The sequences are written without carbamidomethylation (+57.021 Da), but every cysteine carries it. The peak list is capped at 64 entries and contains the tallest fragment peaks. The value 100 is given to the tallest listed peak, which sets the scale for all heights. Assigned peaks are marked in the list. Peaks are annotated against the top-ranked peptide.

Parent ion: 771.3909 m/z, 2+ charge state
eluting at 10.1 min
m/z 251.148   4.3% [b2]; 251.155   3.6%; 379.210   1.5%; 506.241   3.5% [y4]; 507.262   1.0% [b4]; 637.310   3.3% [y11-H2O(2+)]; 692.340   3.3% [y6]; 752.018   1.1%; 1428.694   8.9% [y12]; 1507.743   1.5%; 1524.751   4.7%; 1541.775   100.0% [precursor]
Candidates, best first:
- LHQQETLSVTEEK | 99%
Chemical formula: C65H108N18O25
Calculated monoisotopic mass: 1540.7733 Da
Intensity explained: 91%
Bond coverage: 5 of 12
Measured neutral mass: 1540.767 Da
Order not shown by the fragments: E5-L7, S8-V9, T10-K13

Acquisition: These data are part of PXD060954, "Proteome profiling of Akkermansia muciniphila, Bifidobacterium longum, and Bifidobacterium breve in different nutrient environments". In terms of species, the sample is from Akkermansia muciniphila ATCC BAA-835. Sample details: strain: ATCC BAA-835; treatment: monoculture; medium: BHI base medium; material: cell pellet; time: 24 h. Digestion protease: trypsin. Instrument used: timsTOF Pro.